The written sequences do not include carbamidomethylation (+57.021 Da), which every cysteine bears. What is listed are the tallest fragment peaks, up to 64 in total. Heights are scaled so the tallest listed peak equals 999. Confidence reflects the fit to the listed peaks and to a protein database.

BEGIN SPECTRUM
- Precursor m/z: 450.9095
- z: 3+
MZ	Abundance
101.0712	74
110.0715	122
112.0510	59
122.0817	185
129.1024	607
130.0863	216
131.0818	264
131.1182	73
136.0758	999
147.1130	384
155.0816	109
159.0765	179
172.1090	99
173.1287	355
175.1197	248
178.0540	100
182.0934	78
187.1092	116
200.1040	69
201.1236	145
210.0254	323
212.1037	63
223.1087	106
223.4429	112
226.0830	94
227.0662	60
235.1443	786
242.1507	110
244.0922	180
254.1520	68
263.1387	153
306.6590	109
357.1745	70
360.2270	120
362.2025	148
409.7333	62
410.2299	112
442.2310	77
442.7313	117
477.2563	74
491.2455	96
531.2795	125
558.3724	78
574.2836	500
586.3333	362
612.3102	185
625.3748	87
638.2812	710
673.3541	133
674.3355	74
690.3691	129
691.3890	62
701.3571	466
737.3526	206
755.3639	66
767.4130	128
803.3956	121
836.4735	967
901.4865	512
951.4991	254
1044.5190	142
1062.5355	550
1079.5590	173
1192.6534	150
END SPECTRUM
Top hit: ASIQDPNHKNVK (99%)
Mods: none; Theoretical neutral mass: 1349.7052 Da; Share of listed intensity explained: 34%; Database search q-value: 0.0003; From protein: Eukaryotic translation initiation factor 2A (YGR054W, P53235); Order not fixed by the main ion series: A1-S2, P6-N7, H8-K9, N10-V11
Peak identities: 147.1130 y1, 360.2270 y3, 625.3748 y5, 836.4735 y7, 951.4991 y8, 1079.5590 y9, 1192.6534 y10, 159.0765 b2, 129.1024 y1-H2O, 130.0863 y1-NH3, 410.2299 y7-NH3^2, 1062.5355 y9-NH3, 531.2795 y9-H2O^2, 254.1520 b3-H2O, 131.0818 a2, 357.1745 int IQD, 477.2563 int PNHK, 690.3691 int PNHKNV, 101.0712 Imm-Q, 110.0715 Imm-H

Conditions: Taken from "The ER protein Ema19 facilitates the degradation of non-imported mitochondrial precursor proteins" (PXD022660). Organisms in this study: Chlamydomonas reinhardtii and Saccharomyces cerevisiae. The sample: material: cell lysate; medium: full medium with 2% glucose; extract: GFP-Trap co-immunoprecipitation, on-bead tryptic digest. Proteolysis was carried out with trypsin. Instrument for these spectra: Q Exactive HF. The software merged each recognised isotope cluster into one peak at charge 1.